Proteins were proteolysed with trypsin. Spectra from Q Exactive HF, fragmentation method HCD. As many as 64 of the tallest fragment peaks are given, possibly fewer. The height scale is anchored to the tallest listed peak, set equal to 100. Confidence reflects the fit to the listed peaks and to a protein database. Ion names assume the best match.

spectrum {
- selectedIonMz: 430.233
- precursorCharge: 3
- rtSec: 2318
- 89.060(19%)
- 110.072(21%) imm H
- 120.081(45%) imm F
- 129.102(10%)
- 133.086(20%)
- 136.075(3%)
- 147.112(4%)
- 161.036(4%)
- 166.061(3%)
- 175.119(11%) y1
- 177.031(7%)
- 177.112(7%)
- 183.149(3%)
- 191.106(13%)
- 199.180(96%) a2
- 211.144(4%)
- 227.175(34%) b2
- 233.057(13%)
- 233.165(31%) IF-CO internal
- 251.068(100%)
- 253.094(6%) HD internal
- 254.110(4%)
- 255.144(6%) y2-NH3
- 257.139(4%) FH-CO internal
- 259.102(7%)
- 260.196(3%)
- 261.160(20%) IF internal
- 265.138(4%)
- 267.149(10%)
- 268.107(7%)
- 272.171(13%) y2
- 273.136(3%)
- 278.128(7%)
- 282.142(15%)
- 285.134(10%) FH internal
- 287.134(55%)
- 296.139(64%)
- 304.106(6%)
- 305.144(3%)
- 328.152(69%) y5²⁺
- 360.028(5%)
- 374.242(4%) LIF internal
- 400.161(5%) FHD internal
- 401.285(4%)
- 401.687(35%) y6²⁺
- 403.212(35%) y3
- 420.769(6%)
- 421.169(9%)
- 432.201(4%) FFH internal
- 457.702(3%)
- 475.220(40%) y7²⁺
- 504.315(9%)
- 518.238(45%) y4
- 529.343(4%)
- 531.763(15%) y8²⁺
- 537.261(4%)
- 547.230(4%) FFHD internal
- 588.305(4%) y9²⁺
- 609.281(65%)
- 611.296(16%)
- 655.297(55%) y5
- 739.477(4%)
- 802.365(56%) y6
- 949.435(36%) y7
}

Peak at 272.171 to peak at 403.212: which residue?
The gap amounts to 131.041; the matching residue is methionine (M) at residue mass 131.040.

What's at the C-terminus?
Arginine, i.e. R.

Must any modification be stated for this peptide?
No, none.

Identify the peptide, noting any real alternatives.
LLIFFHDMPR
Certainty: 0.99